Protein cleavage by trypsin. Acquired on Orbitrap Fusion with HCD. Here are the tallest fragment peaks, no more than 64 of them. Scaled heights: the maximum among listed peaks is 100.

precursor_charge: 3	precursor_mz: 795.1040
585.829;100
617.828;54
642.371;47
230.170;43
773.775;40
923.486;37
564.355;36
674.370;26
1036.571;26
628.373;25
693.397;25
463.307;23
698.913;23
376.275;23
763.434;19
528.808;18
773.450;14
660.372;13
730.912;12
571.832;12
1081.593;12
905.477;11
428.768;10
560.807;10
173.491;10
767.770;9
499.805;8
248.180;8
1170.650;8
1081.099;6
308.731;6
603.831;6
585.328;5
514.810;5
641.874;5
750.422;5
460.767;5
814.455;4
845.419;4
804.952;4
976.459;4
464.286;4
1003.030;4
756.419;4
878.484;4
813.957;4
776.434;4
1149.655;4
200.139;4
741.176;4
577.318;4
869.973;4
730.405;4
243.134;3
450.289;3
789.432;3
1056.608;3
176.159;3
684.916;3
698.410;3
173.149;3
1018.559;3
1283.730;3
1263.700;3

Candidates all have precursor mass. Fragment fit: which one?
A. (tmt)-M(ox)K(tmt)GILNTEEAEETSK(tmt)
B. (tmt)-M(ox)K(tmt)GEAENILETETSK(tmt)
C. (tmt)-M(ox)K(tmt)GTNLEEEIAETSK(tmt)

(tmt)-M(ox)K(tmt)GEAENILETETSK(tmt), choice B.

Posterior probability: 99%
Peak annotations: 230.170 = whole tag, 376.275 = y1, 460.767 = b4^2, 463.307 = y2, 560.807 = b6^2, 564.355 = y3, 617.828 = b7^2, 674.370 = b8^2, 693.397 = y4, 730.912 = b9^2, 773.775 = p-CH4SO^3, 776.434 = y5-H2O, 789.432 = p-NH3^3, 905.477 = y6-H2O, 923.486 = y6, 1018.559 = y7-H2O, 1036.571 = y7, 1056.608 = b6-CH4SO, 1149.655 = y8, 1170.650 = b7-CH4SO, 1263.700 = y9, 1283.730 = b8-CH4SO